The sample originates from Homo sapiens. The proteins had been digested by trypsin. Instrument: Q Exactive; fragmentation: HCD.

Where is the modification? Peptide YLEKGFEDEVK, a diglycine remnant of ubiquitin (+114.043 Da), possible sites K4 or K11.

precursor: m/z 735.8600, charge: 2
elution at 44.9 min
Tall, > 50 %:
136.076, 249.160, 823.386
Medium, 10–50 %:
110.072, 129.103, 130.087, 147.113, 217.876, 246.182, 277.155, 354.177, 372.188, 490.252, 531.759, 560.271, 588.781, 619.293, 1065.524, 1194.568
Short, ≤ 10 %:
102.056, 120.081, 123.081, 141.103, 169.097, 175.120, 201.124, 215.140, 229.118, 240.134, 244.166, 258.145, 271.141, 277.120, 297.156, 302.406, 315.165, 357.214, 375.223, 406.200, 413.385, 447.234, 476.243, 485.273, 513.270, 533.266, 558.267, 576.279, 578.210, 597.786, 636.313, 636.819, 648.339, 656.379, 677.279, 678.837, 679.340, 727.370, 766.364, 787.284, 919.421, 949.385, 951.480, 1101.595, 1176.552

The peptide is YLEK(+114.04)GFEDEVK; the site is K4. With the modification on K4 there is a fit to y1 at 147.113, y2 at 246.182 and y7 at 823.386; with it on K11 there is not.

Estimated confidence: 99%
Peak identities:
| m/z | ion |
|---|---|
| 102.056 | E immonium |
| 120.081 | F immonium |
| 129.103 | y1-H2O |
| 130.087 | y1-NH3 |
| 136.076 | Y immonium |
| 147.113 | y1 |
| 201.124 | int. EV-CO |
| 229.118 | int. EV |
| 246.182 | y2 |
| 249.160 | a2 |
| 277.120 | int. FE |
| 277.155 | b2 |
| 354.177 | int. EK(+114.04)-H2O |
| 357.214 | y3-H2O |
| 372.188 | int. EK(+114.04) |
| 375.223 | y3 |
| 406.200 | b3 |
| 447.234 | int. K(+114.04)GF |
| 485.273 | int. LEK(+114.04) |
| 490.252 | y4 |
| 533.266 | y8^2 |
| 576.279 | int. EK(+114.04)GF |
| 588.781 | y9-H2O^2 |
| 597.786 | y9^2 |
| 619.293 | y5 |
| 648.339 | b4 |
| 766.364 | y6 |
| 823.386 | y7 |
| 1065.524 | y8 |
| 1176.552 | y9-H2O |
| 1194.568 | y9 |